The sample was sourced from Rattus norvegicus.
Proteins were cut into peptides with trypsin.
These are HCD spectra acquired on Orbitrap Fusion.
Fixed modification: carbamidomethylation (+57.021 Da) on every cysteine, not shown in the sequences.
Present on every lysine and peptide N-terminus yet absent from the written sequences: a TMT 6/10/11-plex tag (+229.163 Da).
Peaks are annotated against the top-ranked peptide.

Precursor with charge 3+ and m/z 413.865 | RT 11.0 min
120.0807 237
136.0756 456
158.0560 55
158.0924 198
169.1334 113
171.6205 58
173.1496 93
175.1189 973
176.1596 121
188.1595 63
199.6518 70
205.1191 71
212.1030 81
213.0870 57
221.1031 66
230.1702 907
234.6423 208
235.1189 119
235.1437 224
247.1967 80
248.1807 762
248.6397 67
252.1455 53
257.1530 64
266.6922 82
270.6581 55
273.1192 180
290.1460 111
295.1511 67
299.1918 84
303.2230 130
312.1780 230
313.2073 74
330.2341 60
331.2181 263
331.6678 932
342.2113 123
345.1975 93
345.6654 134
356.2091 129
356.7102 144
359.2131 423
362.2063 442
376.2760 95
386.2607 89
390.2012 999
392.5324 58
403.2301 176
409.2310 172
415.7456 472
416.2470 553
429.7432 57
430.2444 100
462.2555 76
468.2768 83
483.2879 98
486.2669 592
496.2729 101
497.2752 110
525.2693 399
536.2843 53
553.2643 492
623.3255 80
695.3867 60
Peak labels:
390.20,b1
175.12,y1
230.17,tag ion
486.27,y4-64
553.26,b2
136.08,imm Y
362.21,a1
525.27,a2
158.09,y1-17
273.12,y2-17
403.23,y3
345.67,b3(2+)
290.15,y2
623.33,y5-64
392.53,precursor-64(3+)
Leading candidate: CYHM(+15.99)IDR
Confidence in the match: confident
Modified residues: oxidation on M4
Molecular formula: C49[13C]4H83N14[15N]O15S2
Calculated mass: 1238.5739 Da
Matched intensity: 45%
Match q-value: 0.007
Protein match: Caytaxin (Atcay, Q1M168)
Order not shown by the fragments: none